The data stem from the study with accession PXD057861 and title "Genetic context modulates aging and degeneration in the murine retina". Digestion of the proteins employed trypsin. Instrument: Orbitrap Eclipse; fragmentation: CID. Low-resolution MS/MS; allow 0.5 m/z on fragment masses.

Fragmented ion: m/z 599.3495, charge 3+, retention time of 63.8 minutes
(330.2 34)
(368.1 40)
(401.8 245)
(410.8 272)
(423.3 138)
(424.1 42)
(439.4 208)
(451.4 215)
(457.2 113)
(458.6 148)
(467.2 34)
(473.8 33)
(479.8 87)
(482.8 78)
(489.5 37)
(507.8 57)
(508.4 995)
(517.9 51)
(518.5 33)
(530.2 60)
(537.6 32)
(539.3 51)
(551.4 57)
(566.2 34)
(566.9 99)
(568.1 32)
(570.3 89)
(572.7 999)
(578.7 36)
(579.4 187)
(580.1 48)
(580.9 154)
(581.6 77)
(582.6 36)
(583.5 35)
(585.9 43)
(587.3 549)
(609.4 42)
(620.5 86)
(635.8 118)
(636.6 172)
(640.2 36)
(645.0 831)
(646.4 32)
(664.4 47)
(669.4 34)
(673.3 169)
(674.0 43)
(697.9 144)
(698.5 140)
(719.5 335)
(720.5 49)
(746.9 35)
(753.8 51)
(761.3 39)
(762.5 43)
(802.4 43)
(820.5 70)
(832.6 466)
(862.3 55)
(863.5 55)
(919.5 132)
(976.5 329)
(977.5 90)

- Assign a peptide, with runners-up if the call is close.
  [Acetyl]-AGPRPVVLSGPSGAGK[TMTpro], almost certain, 99%

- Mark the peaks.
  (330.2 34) [none]
(368.1 40) [none]
(401.8 245) [none]
(410.8 272) [y6 2+]
(423.3 138) [none]
(424.1 42) [none]
(439.4 208) [y7 2+]
(451.4 215) [y1]
(457.2 113) [none]
(458.6 148) [none]
(467.2 34) [none]
(473.8 33) [none]
(479.8 87) [b10-H2O 2+]
(482.8 78) [y8 2+]
(489.5 37) [none]
(507.8 57) [none]
(508.4 995) [y2]
(517.9 51) [none]
(518.5 33) [none]
(530.2 60) [none]
(537.6 32) [none]
(539.3 51) [none]
(551.4 57) [none]
(566.2 34) [none]
(566.9 99) [none]
(568.1 32) [none]
(570.3 89) [none]
(572.7 999) [none]
(578.7 36) [none]
(579.4 187) [y3]
(580.1 48) [none]
(580.9 154) [b12 2+]
(581.6 77) [none]
(582.6 36) [none]
(583.5 35) [none]
(585.9 43) [none]
(587.3 549) [none]
(609.4 42) [b13 2+]
(620.5 86) [b6]
(635.8 118) [b14-H2O 2+]
(636.6 172) [y4]
(640.2 36) [none]
(645.0 831) [b14 2+]
(646.4 32) [none]
(664.4 47) [none]
(669.4 34) [none]
(673.3 169) [b15 2+]
(674.0 43) [none]
(697.9 144) [none]
(698.5 140) [none]
(719.5 335) [b7]
(720.5 49) [b7 13C]
(746.9 35) [none]
(753.8 51) [none]
(761.3 39) [none]
(762.5 43) [none]
(802.4 43) [none]
(820.5 70) [y6]
(832.6 466) [b8]
(862.3 55) [none]
(863.5 55) [none]
(919.5 132) [b9]
(976.5 329) [b10]
(977.5 90) [b10 13C]

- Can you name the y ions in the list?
  y1, y2, y3, y4, y6, y7 and y8.

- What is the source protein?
  Guanylate kinase (Guk1, Q64520), residues 2 to 17.